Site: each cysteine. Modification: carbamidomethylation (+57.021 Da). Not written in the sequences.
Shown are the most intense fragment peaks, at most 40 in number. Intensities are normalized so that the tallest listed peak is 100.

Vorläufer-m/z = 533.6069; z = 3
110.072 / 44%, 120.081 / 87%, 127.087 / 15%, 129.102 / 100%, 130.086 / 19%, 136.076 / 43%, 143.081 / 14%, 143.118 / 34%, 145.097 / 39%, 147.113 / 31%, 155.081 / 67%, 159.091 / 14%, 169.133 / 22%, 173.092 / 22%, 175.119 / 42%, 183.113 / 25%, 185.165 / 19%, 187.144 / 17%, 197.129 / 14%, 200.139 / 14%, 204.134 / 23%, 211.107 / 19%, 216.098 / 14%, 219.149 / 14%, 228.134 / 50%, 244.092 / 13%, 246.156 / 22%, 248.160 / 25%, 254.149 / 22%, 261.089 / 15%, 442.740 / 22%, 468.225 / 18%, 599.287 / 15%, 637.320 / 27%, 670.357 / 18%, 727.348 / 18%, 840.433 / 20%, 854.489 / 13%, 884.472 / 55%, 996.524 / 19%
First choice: TAMEAVGVIQETHGR
Assignment confidence: 90%
Modified residues: none
Share of listed intensity explained: 30%
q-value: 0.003
Observed mass: 1597.799 Da
Residues whose order the peaks leave open: T1-A2, M3-V6, G7-V8, E11-G14
Peaks accounted for: immonium H (110.072) | a2+ (145.097) | b2-H2O+ (155.081) | b2+ (173.092) | y1+ (175.119) | int AVG (228.134) | y5+ (599.287) | y6+ (727.348) | y7+ (840.433) | y9+ (996.524)

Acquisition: Taxon: Phaeodactylum tricornutum. Sample details: material: cells. Proteins were digested with trypsin. The instrument used was Q Exactive Plus.